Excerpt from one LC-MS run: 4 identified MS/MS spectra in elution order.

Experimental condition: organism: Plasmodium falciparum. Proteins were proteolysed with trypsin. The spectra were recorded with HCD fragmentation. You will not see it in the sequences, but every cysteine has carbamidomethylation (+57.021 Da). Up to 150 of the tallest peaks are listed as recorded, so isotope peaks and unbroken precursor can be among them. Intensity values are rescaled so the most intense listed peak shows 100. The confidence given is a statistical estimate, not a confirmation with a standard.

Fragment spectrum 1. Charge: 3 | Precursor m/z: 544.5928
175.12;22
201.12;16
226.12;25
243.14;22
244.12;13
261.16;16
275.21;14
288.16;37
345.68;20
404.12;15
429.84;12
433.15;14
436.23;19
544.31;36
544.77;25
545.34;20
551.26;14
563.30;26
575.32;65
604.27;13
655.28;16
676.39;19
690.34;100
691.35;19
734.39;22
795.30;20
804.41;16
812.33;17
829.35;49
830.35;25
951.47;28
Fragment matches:
- y2, 275.21
- y5, 575.32
- y5^2, 288.16
- y6, 690.34
- y6^2, 345.68
- b5, 551.26
- b7, 829.35
- b7-NH3, 812.33
- internal-NK, 243.14
- y6+i, 691.35
- b7+i, 830.35
Call: NGEHLYDIDGENKK
ID confidence: 90%

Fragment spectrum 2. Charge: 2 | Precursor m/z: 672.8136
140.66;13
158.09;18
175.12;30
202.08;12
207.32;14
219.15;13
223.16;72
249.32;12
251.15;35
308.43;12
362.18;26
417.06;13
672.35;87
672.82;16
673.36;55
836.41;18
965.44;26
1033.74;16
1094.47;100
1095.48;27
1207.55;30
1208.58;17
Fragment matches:
- y1, 175.12
- y8, 965.44
- y9, 1094.47
- y10, 1207.55
- b2, 251.15
- y1-NH3, 158.09
- b3-H2O, 362.18
- a2, 223.16
- internal-SN, 202.08
- y9+i, 1095.48
Call: HLEEISNMSER
ID confidence: 90%

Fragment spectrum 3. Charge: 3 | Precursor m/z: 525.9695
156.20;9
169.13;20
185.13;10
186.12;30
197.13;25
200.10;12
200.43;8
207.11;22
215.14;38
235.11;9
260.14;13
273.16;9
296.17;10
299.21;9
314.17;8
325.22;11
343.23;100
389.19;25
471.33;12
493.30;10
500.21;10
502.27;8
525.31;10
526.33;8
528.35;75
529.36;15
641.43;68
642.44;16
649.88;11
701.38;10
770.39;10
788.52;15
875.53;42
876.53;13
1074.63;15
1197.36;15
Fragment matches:
- y3, 343.23
- y4, 471.33
- y5, 528.35
- y6, 641.43
- y7, 788.52
- y8, 875.53
- y10, 1074.63
- b2, 260.14
- b3, 389.19
- b4, 502.27
- y3-H2O, 325.22
- y9-H2O^2, 493.30
- y12-H2O^2, 649.88
- b7-H2O, 770.39
- internal-PV-CO, 169.13
- internal-IA, 185.13
- internal-GK, 186.12
- internal-PV, 197.13
- internal-AQ, 200.10
- internal-SF-CO, 207.11
- internal-SF, 235.11
- internal-LGK, 299.21
- internal-EIA, 314.17
- y5+i, 529.36
- y6+i, 642.44
- y8+i, 876.53
Call: MKEIAQSFLGKPVK
ID confidence: 99%

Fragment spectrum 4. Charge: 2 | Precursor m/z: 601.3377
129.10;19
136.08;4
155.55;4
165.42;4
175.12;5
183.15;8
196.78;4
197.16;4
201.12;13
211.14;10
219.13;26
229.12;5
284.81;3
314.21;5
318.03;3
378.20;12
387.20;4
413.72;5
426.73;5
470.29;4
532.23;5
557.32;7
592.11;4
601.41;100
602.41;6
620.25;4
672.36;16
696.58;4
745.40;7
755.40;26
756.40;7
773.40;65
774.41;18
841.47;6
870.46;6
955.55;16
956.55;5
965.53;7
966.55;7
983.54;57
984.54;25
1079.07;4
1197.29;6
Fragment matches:
- y2, 219.13
- b4, 470.29
- b5, 557.32
- b6, 672.36
- b7, 773.40
- b7^2, 387.20
- b8, 870.46
- b9, 983.54
- y2-H2O, 201.12
- y3-H2O, 314.21
- b7-H2O, 755.40
- b7-H2O^2, 378.20
- b8-H2O^2, 426.73
- b9-H2O, 965.53
- a7, 745.40
- a9, 955.55
- internal-PL-CO, 183.15
- internal-PL, 211.14
- internal-ID, 229.12
- b7-H2O+i, 756.40
- b7+i, 774.41
- a9+i, 956.55
- b9+i, 984.54
Call: KIDLSDTPLLS
ID confidence: 99%